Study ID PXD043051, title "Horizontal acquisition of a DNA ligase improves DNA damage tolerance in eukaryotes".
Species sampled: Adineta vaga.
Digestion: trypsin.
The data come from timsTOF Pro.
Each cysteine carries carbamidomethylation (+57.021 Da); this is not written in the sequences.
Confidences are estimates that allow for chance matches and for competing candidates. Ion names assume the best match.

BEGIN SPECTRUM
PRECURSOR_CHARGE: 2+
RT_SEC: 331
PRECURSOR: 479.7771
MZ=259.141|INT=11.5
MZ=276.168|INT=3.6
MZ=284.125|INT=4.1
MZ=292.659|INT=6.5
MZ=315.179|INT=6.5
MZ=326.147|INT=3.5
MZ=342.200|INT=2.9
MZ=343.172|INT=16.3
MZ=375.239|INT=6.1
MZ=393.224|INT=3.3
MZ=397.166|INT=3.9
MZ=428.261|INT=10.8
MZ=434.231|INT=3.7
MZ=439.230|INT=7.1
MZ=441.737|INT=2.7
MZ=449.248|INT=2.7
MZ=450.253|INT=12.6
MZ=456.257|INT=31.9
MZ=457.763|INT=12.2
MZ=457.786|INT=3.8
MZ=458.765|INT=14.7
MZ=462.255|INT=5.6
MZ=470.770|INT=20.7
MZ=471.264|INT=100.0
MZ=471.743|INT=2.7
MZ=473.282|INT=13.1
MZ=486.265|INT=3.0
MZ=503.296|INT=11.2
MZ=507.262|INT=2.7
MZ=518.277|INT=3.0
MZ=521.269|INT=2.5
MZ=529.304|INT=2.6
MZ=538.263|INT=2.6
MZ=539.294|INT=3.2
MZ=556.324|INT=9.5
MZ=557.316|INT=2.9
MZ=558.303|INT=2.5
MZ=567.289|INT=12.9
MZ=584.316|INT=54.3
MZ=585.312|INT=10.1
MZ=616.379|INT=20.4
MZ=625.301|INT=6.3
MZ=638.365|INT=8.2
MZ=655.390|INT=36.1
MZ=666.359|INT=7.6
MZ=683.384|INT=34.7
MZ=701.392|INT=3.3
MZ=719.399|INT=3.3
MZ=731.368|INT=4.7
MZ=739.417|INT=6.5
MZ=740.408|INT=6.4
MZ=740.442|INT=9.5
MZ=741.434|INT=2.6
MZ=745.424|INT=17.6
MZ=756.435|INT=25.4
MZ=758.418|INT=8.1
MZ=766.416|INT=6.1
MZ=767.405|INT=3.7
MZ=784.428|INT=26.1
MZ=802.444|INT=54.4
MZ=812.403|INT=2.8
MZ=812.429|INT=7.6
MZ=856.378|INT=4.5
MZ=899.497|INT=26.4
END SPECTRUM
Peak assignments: y2+ +TR (276.168), y3+ +V (375.239), y4+ +Q (503.296), y5+ +I (616.379), y6+ +E (745.424), y7+ +G (802.444), b3+ +RGE (343.172), b4+ +I (456.257), b5+ +Q (584.316), b5++ (292.659), b6+ +V (683.384), b6++ (342.200), b7+ +T (784.428), y2-NH3+ (259.141), y4-NH3+ (486.265), b3-NH3+ (326.147), b4-NH3+ (439.230), b5-NH3+ (567.289), b6-NH3+ (666.359), b7-H2O+ (766.416), b7-NH3+ (767.405), a3+ (315.179), a4+ (428.261), a5+ (556.324), a6+ (655.390), a7+ (756.435), precursor-H2O++ (470.770), precursor-NH3++ (471.264)
Leading candidate: RGEIQVTR
Confidence in the match: confident, 99%
PTMs: none | Elemental formula: C39H71N15O13 | Error: +4.2 ppm | Matched intensity: 72% | Bond coverage: 7 of 7 | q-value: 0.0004 | Order not shown by the fragments: none